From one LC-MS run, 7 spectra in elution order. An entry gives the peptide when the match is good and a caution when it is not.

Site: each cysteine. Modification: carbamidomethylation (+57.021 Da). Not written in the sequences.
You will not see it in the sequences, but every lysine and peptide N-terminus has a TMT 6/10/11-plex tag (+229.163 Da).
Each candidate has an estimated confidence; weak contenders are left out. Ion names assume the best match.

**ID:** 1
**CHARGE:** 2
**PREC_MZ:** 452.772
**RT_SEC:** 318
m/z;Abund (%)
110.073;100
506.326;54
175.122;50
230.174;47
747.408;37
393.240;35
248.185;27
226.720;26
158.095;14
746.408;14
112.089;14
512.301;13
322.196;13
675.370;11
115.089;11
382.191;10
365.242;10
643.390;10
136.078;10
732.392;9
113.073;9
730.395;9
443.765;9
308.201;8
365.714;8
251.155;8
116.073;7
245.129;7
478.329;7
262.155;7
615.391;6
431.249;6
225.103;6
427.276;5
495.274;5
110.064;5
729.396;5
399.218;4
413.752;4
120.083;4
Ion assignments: none made
Candidates, best first: none found

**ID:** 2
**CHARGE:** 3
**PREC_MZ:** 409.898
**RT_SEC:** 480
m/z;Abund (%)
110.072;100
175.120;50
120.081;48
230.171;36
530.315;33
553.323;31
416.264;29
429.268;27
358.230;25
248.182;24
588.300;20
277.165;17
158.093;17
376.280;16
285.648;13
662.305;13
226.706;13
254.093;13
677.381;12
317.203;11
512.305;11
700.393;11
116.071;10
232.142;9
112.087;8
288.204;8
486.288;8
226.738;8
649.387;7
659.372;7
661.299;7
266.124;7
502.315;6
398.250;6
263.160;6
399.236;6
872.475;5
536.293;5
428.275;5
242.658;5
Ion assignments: none made
Candidates, best first: not identified
Some peaks fit a peptide that may have been co-isolated: QATFHQLR/3 at m/z 410.57, with y1 175.12, y2 288.20, y3 416.26, b2 429.27, b3 530.32, y4 553.32, b4 677.38, y5 700.39, y7 872.48

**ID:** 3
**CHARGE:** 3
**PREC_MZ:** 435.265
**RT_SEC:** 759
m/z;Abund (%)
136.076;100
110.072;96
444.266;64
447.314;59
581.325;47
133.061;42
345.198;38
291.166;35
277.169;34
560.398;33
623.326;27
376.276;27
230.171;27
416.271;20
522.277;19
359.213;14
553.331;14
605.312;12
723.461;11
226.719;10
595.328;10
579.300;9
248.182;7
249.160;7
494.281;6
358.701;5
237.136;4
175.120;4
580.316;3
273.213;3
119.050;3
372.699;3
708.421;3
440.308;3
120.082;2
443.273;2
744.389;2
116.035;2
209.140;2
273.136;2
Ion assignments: [(376.28, "y1"), (447.31, "y2"), (560.40, "y3"), (723.46, "y4"), (345.20, "b1"), (444.27, "b2"), (581.33, "b3"), (291.17, "b3²⁺"), (744.39, "b4"), (372.70, "b4²⁺"), (416.27, "a2"), (553.33, "a3"), (209.14, "internal VH-CO"), (237.14, "internal VH"), (110.07, "imm H"), (136.08, "imm Y"), (230.17, "cleaved tag")]
Candidates, best first:
1. DVHYLAK (strong, 85%)
Matched intensity: 72%; Order taken from the database: none

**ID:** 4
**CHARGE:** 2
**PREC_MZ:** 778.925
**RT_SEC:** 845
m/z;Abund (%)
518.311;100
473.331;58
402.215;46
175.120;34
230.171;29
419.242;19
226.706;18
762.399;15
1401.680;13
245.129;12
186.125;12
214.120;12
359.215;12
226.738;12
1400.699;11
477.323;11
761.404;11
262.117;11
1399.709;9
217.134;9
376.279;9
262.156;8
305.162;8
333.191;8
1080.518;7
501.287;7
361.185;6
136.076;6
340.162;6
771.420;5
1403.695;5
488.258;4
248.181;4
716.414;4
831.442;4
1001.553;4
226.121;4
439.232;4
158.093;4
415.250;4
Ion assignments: [(376.28, "y1"), (477.32, "y2"), (359.22, "b1"), (488.26, "b2"), (1080.52, "b8"), (136.08, "imm Y"), (230.17, "cleaved tag")]
Candidates, best first:
1. EEGSYGLDTK (strong, 90%)
Matched intensity: 14%; Order taken from the database: G3-D8

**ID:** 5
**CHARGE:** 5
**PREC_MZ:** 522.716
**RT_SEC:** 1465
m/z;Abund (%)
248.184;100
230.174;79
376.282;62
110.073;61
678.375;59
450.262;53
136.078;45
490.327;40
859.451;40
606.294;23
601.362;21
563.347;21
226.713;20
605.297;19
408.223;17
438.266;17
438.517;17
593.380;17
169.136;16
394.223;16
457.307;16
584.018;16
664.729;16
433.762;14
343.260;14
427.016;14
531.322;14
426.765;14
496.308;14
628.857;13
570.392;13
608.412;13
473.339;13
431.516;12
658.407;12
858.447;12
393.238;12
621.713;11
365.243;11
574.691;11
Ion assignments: none made
Candidates, best first: unknown

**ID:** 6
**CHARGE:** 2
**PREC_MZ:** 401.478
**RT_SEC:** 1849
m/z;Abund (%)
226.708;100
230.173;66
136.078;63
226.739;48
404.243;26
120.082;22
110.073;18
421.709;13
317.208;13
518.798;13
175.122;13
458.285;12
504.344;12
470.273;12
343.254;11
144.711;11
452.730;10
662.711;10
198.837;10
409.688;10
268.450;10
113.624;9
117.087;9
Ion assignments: none made
Candidates, best first: unidentified

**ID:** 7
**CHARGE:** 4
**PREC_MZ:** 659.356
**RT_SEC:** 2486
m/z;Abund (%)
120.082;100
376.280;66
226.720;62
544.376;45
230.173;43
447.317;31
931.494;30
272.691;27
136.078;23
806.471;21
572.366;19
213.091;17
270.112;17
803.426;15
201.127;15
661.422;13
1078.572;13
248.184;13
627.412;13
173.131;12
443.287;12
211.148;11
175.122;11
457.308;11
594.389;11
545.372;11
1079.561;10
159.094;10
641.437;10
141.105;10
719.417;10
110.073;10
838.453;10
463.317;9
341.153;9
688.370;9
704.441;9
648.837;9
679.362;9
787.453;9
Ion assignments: [(376.28, "y1"), (447.32, "y2"), (544.38, "y3"), (272.69, "y3²⁺"), (787.45, "y6"), (803.43, "b5"), (931.49, "b7"), (1078.57, "b8"), (213.09, "internal PD"), (270.11, "internal PDG"), (341.15, "internal PDGA"), (120.08, "imm F"), (230.17, "cleaved tag"), (545.37, "y3 13C"), (1079.56, "b8 13C")]
Candidates, best first:
1. LAMEEAGFLNCVSVPDGAPAK (strong, 90%)
Matched intensity: 56%; Order taken from the database: L1-E5, A6-G7, L9-P15, D16-A18

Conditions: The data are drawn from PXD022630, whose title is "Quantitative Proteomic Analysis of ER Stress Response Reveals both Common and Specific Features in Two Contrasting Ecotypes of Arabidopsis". The material is from Arabidopsis thaliana. Cleaved with trypsin. Instrument: Q Exactive; fragmentation: HCD.